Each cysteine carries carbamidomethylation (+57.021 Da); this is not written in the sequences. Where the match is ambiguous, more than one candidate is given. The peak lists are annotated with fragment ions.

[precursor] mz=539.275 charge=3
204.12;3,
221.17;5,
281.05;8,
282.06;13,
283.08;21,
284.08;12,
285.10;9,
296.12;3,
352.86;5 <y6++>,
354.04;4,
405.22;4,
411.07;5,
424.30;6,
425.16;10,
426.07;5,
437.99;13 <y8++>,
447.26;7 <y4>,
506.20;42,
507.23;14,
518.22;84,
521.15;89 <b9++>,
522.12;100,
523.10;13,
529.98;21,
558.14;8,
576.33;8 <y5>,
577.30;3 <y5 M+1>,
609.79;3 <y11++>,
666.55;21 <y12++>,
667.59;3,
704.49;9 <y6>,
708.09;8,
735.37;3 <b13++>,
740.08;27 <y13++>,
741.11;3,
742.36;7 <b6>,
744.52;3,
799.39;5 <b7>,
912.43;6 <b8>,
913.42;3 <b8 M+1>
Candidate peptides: {"HM[Oxidation]ISQEGIKETQAK": 0.98}
Formula: C67H114N20O24S; Bond coverage: 9 of 13; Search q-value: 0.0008; Protein: SWI/SNF chromatin-remodeling complex subunit SWI1 (SWI1, P09547); Species: Saccharomyces cerevisiae

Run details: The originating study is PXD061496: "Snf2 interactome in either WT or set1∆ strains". Species sampled: Saccharomyces cerevisiae. Experimental condition: material: Snf2-GFP affinity purification; extract: GFP nanobody pull-down, in-gel trypsin digest. Digest: trypsin. Instrument for these spectra: Orbitrap Fusion. The fragment scans are low resolution (about ±0.5 m/z).